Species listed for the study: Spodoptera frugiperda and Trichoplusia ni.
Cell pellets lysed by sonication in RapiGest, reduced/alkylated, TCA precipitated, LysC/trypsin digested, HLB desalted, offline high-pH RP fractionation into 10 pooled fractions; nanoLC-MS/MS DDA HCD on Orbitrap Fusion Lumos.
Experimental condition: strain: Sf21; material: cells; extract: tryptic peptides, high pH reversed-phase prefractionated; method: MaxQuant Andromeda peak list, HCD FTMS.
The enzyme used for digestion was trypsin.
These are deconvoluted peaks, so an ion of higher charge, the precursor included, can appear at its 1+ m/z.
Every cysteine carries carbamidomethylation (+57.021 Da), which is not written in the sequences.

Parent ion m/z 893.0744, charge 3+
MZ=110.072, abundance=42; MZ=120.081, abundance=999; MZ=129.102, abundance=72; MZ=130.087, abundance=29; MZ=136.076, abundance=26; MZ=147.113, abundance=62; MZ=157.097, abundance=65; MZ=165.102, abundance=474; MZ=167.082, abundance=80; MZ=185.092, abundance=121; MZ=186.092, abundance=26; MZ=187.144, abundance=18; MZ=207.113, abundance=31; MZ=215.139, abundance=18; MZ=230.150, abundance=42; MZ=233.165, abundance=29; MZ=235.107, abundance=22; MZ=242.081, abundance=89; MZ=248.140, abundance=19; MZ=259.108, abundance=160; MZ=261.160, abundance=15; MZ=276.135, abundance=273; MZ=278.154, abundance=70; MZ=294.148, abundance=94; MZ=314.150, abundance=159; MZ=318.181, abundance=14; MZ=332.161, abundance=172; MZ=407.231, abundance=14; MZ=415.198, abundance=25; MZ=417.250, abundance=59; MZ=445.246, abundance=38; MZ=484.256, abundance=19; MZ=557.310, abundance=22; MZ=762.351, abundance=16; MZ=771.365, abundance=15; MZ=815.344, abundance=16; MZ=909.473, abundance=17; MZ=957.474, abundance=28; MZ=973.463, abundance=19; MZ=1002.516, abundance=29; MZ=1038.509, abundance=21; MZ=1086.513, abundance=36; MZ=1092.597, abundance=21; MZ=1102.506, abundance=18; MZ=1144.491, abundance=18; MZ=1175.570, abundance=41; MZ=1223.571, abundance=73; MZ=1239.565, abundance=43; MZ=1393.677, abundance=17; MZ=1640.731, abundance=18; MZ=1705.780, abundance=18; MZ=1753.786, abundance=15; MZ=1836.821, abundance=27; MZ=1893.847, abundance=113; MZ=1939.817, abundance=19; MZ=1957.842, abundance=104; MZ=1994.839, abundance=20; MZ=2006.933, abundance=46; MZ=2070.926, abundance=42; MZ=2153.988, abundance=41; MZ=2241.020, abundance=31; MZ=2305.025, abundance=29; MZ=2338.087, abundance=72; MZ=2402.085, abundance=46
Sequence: FQPSFLGMEACGIHETTYNSIM[+15.9949]K (high)
Mods: oxidation on M22; Chemical formula: C117H177N29O37S3; Precursor mass error: -0.3 ppm; Explained intensity: 75%; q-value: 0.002; Measured neutral mass: 2676.201 Da; Peptide ends: one end was not made by the enzyme; Residues the ladder does not order: F1-Q2, S4-F5, G7-E9, A10-I13, Y18-S20
Labelled peaks:
m/z 147.113: y1
m/z 294.148: y2
m/z 407.231: y3
m/z 771.365: y6
m/z 973.463: y8
m/z 1102.506: y9
m/z 1239.565: y10
m/z 1640.731: y14
m/z 1957.842: y17
m/z 2070.926: y18
m/z 2305.025: y20
m/z 2402.085: y21
m/z 276.135: b2
m/z 129.102: y1-H2O
m/z 130.087: y1-NH3
m/z 230.150: y2-CH4SO
m/z 1038.509: y9-CH4SO
m/z 1175.570: y10-CH4SO
m/z 1705.780: y15-CH4SO
m/z 1836.821: y16-CH4SO
m/z 1893.847: y17-CH4SO
m/z 1939.817: y17-H2O
m/z 2006.933: y18-CH4SO
m/z 2153.988: y19-CH4SO
m/z 2241.020: y20-CH4SO
m/z 2338.087: y21-CH4SO
m/z 259.108: b2-NH3
m/z 248.140: a2
m/z 157.097: PS-CO internal
m/z 167.082: PS-H2O internal
m/z 185.092: PS internal
m/z 207.113: SF-CO internal
m/z 233.165: FL-CO internal
m/z 235.107: SF internal
m/z 261.160: FL internal
m/z 314.150: PSF-H2O internal
m/z 318.181: FLG internal
m/z 332.161: PSF internal
m/z 445.246: PSFL internal
m/z 110.072: Imm-H
m/z 120.081: Imm-F
m/z 136.076: Imm-Y